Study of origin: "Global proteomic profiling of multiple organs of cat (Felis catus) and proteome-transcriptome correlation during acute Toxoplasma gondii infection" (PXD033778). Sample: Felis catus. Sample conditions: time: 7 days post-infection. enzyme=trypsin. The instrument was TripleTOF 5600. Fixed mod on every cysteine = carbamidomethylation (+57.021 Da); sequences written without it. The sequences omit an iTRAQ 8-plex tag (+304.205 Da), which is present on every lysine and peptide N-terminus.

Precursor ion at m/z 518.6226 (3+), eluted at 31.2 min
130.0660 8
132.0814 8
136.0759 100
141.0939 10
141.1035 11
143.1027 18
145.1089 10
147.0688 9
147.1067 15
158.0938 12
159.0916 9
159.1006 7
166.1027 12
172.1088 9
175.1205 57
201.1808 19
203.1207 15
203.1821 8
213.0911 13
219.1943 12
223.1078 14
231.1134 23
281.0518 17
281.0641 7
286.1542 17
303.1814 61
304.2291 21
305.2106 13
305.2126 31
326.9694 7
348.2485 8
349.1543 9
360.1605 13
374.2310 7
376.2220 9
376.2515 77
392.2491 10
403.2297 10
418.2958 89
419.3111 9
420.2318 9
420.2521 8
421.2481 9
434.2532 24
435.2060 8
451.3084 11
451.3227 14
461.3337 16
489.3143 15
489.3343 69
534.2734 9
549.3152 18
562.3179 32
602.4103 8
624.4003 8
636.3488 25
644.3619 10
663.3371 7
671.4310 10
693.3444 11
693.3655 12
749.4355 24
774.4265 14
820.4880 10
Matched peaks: immonium Y (136.0759) | y1-17 (158.0938) | y1 (175.1205) | y2-17 (286.1542) | y2 (303.1814) | intact tag (305.2126) | a1 (348.2485) | b1 (376.2515) | a2 (461.3337) | b2 (489.3343) | b3 (602.4103) | b4-18 (671.4310)
Ranking: {"ALLSYDGLNQR": 0.95}
Molecular formula: C61[13C]7H112N19[15N]O21
Calculated monoisotopic mass: 1552.8516 Da
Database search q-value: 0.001
Source protein: Mammalian ependymin-related protein 1 (EPDR1, A0ABI7XCS9)
Order taken from the database: S4-N9